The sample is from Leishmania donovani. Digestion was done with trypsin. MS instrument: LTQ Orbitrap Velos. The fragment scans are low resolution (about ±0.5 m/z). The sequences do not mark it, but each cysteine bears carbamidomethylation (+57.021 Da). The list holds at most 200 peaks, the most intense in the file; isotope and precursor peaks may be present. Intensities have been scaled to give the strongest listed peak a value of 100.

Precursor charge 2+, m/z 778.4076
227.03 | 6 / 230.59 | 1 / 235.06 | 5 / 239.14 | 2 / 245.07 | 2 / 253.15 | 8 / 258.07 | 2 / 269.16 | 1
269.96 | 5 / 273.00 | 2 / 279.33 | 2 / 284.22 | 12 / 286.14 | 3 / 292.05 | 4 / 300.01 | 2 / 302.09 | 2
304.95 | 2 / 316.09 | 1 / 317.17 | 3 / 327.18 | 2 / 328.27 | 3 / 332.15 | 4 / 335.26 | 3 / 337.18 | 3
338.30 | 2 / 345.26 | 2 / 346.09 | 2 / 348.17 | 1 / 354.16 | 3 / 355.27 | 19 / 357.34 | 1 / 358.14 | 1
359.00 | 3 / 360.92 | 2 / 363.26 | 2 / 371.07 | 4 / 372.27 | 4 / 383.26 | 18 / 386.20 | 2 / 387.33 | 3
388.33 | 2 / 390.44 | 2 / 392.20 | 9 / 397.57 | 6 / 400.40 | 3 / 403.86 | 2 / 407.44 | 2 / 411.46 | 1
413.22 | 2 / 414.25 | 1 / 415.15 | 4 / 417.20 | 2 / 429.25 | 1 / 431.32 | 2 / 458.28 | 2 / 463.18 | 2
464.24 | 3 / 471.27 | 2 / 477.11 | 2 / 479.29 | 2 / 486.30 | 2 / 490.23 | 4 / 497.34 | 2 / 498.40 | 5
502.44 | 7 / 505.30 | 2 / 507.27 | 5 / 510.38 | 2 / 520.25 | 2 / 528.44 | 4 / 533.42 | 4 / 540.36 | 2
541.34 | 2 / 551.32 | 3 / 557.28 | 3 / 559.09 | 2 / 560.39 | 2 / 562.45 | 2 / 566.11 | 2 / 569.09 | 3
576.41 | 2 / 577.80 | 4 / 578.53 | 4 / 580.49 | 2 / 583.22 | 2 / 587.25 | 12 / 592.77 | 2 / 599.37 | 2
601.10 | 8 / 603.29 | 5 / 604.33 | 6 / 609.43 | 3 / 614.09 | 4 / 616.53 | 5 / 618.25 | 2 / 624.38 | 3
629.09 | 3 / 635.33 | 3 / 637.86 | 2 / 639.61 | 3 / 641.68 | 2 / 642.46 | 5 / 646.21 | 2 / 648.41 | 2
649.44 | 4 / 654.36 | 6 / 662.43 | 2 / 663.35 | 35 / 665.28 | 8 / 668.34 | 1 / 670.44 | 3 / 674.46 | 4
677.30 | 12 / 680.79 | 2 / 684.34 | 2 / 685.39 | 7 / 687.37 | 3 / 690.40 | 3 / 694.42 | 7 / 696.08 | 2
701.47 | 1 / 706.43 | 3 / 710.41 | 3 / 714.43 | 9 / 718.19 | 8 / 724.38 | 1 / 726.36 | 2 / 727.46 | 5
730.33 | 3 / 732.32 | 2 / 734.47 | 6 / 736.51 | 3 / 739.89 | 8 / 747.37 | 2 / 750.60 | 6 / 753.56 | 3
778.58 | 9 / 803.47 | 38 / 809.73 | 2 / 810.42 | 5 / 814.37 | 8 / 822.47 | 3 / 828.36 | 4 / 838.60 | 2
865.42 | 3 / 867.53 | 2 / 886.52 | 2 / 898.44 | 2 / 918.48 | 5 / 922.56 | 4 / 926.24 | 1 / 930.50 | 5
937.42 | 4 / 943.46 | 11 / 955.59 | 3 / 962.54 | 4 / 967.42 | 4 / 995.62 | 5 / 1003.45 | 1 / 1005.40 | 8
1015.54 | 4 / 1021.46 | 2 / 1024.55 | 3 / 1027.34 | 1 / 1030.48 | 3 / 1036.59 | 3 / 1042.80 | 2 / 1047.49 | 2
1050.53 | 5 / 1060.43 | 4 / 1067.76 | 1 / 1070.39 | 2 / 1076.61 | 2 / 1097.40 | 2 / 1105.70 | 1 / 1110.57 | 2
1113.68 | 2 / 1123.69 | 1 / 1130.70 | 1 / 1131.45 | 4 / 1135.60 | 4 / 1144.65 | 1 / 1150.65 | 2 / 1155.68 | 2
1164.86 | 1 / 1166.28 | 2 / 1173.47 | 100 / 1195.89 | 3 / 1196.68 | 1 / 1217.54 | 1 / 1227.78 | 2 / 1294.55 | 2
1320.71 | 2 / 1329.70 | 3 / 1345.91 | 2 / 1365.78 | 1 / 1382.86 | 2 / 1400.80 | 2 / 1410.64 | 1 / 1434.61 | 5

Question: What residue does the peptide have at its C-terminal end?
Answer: Arginine [R].

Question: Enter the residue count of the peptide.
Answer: A total of 15 residues.

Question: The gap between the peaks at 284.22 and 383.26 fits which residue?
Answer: Gap 99.04: valine (V), residue mass 99.07.

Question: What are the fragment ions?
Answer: [(507.27, "y(4)"), (803.47, "y(7)"), (918.48, "y(8)"), (1005.40, "y(9)"), (1173.47, "y(11)"), (587.25, "y(11)^2"), (1329.70, "y(13)"), (665.28, "y(13)^2"), (284.22, "b(3)"), (383.26, "b(4)"), (551.32, "b(6)"), (490.23, "y(4)-17"), (533.42, "b(6)-18"), (355.27, "a(4)")]

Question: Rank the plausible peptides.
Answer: LLGVPASDPQATCAR
P(correct): 0.99
Could also be: n/a

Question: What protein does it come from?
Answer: Lanosterol synthase, putative (CGC21_24255, A0A3S5H5R6), residues 433 to 447; it is shared, with other genes numbering 1.

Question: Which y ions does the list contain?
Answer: y4, y7, y8, y9, y11 and y13.